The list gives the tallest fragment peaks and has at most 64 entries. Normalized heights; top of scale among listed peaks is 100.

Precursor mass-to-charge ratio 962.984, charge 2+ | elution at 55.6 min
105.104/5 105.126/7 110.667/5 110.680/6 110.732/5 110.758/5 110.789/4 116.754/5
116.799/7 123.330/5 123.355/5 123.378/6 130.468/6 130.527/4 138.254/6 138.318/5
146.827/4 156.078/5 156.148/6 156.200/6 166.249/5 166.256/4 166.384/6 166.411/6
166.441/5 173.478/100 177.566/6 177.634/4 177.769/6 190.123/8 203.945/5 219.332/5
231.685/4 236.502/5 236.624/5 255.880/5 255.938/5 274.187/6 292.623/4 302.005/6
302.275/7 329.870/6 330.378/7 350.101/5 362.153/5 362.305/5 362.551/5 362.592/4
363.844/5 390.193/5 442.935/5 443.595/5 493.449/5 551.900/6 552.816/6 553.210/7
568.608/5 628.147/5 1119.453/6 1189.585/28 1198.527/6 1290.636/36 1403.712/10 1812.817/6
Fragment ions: [(274.187, "y2 +VR"), (1189.585, "y12"), (1290.636, "y13 +T"), (1403.712, "y14 +I")]
Peptide: YSVTAITGGTDAQGEVTVR - 60%
Precursor neutral mass: 1923.953 Da

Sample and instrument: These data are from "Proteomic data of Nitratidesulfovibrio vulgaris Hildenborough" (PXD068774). Source organism: Nitratidesulfovibrio vulgaris str. Hildenborough. Recorded for this sample: strain: Hildenborough DSM 644; material: whole cell pellet; treatment: no sulfamethoxazole; dose: 0 µM; medium: hydrogen, acetate, sulfate; time: day 31, late stationary phase; extract: tryptic digest of crude extract. The digesting enzyme was trypsin. The spectra come from Orbitrap Fusion, and fragmentation was by HCD.